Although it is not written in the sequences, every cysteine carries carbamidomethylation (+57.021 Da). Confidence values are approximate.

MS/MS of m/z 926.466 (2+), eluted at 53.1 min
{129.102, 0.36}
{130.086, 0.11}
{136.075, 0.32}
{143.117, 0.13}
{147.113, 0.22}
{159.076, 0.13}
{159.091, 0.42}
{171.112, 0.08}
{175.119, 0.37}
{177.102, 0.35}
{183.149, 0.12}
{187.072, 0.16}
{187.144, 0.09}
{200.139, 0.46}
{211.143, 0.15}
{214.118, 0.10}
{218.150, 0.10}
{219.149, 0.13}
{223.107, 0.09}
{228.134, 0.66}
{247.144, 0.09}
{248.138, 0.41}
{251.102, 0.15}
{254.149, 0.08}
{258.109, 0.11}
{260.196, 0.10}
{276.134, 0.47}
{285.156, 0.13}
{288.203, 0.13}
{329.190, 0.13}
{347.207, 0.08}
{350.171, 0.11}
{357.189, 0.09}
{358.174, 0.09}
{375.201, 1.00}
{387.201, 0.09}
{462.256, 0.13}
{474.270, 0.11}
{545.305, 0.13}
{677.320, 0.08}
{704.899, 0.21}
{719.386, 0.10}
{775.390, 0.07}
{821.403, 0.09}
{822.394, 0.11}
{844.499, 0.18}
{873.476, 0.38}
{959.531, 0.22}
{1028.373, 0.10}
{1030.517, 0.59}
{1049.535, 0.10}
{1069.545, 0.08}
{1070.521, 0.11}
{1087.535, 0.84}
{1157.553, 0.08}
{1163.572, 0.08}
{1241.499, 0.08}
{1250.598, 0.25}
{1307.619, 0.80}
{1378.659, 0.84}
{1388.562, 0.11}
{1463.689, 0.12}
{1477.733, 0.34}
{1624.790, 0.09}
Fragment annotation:
m/z 175.119: y1
m/z 288.203: y2
m/z 775.390: y6
m/z 1030.517: y9
m/z 1087.535: y10
m/z 1250.598: y11
m/z 1378.659: y13
m/z 1477.733: y14
m/z 1624.790: y15
m/z 228.134: b2
m/z 375.201: b3
m/z 474.270: b4
m/z 545.305: b5
m/z 1307.619: b13
m/z 1070.521: y10-NH3
m/z 357.189: b3-H2O
m/z 358.174: b3-NH3
m/z 200.139: a2
m/z 347.207: a3
m/z 143.117: int. VA-CO
m/z 159.076: int. GT
m/z 171.112: int. VA
m/z 219.149: int. FV-CO
m/z 247.144: int. FV
m/z 258.109: int. EQ
m/z 136.075: Y immonium
Plausible peptides: {"NLFVAGYGPGTTEQELR": "near certain, 99%"}
Mods: none
Elemental formula: C82H126N22O27
Explained intensity: 57%
Protein's organism: Phaeodactylum tricornutum
Measured neutral mass: 1850.917 Da
Order not shown by the fragments: N1-L2, P9-T11, T12-E13, Q14-E15

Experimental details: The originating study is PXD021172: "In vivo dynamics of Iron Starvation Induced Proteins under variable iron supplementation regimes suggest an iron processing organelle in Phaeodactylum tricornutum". The sample was sourced from Phaeodactylum tricornutum. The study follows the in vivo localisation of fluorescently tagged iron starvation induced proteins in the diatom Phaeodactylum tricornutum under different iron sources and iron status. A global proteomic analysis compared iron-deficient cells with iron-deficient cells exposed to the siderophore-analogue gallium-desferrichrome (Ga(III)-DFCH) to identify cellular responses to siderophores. Conditions of this sample: material: cells. Digestion: trypsin. MS instrument: Q Exactive Plus.